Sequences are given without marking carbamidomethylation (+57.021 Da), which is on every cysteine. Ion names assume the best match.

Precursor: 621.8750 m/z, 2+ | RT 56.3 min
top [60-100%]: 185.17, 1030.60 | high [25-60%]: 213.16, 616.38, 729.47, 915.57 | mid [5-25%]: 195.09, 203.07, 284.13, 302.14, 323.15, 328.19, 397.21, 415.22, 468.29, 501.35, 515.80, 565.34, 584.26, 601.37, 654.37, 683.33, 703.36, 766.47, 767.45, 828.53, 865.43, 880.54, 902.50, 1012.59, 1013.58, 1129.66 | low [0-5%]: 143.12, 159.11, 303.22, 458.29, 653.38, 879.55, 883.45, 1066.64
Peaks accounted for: y2 +RK at 303.22 | y4 +VV at 501.35 | y5 +D at 616.38 | y6 +L at 729.47 | y7 +V at 828.53 | y8 +S at 915.57 | y8++ at 458.29 | y9 +D at 1030.60 | y9++ at 515.80 | y10 +V at 1129.66 | y10++ at 565.34 | b2 +LV at 213.16 | b3 +D at 328.19 | b4 +S at 415.22 | y9-H2O at 1012.59 | y9-NH3 at 1013.58 | b4-H2O at 397.21 | a2 at 185.17 | int. DS at 203.07 | int. VDS-H2O at 284.13 | int. VDS at 302.14
Assignment: LVDSVLDVVRK
Confidence: 99%
Modifications: none | Intensity explained: 77% | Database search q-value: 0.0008 | Precursor neutral mass: 1241.735 Da | Order taken from the database: R10-K11

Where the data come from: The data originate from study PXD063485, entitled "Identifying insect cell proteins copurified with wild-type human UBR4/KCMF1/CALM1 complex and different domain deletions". Sample: Trichoplusia ni. Conditions of this sample: strain: High Five cells; material: purified recombinant human UBR4/KCMF1/CALM1 complex with copurified insect proteins; extract: HisTrap affinity and size-exclusion purification. Enzymatic digestion was performed using trypsin. Recorded with HCD fragmentation (instrument: Orbitrap Exploris 480).